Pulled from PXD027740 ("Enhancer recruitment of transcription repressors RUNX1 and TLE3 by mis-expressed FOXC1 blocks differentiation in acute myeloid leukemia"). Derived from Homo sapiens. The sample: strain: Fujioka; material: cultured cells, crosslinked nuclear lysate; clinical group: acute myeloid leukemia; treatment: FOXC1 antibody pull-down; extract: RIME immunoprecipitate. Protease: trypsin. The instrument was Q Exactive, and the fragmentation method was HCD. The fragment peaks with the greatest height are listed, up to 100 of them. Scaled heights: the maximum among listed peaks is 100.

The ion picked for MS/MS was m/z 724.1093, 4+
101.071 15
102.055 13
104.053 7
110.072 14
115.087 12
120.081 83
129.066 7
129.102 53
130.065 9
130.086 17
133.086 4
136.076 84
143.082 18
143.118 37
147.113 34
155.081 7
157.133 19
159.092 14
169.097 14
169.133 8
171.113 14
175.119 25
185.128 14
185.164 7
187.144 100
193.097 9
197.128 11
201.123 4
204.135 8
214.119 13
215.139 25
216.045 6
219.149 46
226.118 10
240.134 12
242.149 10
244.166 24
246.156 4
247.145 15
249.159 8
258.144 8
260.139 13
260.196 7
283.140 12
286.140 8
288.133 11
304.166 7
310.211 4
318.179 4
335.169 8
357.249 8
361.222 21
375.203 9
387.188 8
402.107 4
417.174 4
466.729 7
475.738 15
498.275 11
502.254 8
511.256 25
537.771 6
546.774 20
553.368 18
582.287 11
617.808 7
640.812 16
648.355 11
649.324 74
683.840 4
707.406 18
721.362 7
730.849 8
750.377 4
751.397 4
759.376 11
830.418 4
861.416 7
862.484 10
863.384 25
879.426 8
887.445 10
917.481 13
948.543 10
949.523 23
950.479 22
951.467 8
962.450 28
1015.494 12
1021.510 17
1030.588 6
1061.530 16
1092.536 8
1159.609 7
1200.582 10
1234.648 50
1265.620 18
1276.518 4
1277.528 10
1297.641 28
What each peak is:
mz,ion
101.07,Imm-Q
110.07,Imm-H
120.08,Imm-F
136.08,Imm-Y
175.12,y1
214.12,AAA internal
283.14,PGQ internal
286.14,GDL internal
361.22,y3
466.73,b11-H2O++
475.74,b11++
498.28,y4
502.25,b12-H2O++
511.26,b12++
537.77,b13-H2O++
546.77,b13++
582.29,b14++
617.81,b15++
640.81,y11-NH3++
649.32,y11++
721.36,b8
730.85,y12++
759.38,y6
830.42,y15++
861.42,b10-H2O
879.43,b10
887.45,y7
950.48,b11
1015.49,y8
1021.51,b12
1092.54,b13
1200.58,y10
1297.64,y11
Peptide call: GGDLGHLASAAAAAAAAGYPGQQQNFHSVR
Probability: 99%
Lower-ranked matches: none
Mods: none | Theoretical neutral mass: 2892.4016 Da | Mass error: +2.3 ppm | Bond coverage: 16 of 29 | Neutral mass: 2892.408 Da | Stretches of unproven order: G1-A8, S9-A10, A16-G18, G21-Q22, N25-F26, S28-V29